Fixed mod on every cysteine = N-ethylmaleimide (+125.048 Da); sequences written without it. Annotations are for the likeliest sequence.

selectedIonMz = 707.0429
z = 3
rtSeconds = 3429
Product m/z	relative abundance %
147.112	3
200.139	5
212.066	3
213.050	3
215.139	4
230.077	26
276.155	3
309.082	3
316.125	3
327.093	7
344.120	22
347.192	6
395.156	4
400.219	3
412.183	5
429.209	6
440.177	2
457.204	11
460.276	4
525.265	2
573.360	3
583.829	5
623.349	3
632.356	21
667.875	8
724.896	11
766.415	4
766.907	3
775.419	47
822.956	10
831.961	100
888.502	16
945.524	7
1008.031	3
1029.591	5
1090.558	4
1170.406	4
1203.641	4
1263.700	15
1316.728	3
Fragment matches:
147.112  y1
276.155  y2
347.192  y3
460.276  y4
573.360  y5
1029.591  y9
583.829  y10 2+
1263.700  y11
632.356  y11 2+
667.875  y12 2+
724.896  y13 2+
775.419  y14 2+
831.961  y15 2+
888.502  y16 2+
945.524  y17 2+
230.077  b2
344.120  b3
457.204  b4
623.349  y11-H2O 2+
1316.728  y12-H2O
766.415  y14-H2O 2+
766.907  y14-NH3 2+
822.956  y15-H2O 2+
212.066  b2-H2O
213.050  b2-NH3
327.093  b3-NH3
440.177  b4-NH3
316.125  a3
429.209  a4
215.139  IT internal
400.219  ITNA internal
Best hit: DNNIITNAPHTQQVLLAEK (confident, 99%)
Calculated monoisotopic mass: 2118.1069 Da; Precursor mass error: -0.0 ppm; Neutral mass: 2118.107 Da; Order taken from the database: D1-N2, T11-V14

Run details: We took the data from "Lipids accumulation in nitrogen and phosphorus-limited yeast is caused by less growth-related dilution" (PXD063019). The study's record names Yarrowia lipolytica and Rhodotorula toruloides. The sample: strain: IFO0880; material: cells; method: label-free data-dependent acquisition, Orbitrap Fusion Lumos. Protease for the digest: trypsin. The spectra were recorded with HCD fragmentation.